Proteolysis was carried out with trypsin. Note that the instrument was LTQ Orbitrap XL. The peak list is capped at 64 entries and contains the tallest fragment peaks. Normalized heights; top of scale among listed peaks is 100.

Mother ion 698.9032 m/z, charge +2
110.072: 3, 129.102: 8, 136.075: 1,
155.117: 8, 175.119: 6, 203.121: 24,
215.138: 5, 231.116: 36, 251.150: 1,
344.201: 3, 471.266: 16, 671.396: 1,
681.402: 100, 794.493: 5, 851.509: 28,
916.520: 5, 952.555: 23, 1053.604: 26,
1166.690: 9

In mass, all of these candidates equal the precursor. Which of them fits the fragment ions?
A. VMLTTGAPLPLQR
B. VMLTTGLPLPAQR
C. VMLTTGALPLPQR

VMLTTGLPLPAQR, listed as B. Ion matches (b and y): 8 for A, 10 for B and 8 for C.

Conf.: 99%
Labelled peaks:
* 175.119 = y1
* 203.121 = a2
* 215.138 = LT internal
* 231.116 = b2
* 344.201 = b3
* 471.266 = y4
* 681.402 = y6
* 794.493 = y7
* 851.509 = y8
* 952.555 = y9
* 1053.604 = y10
* 1166.690 = y11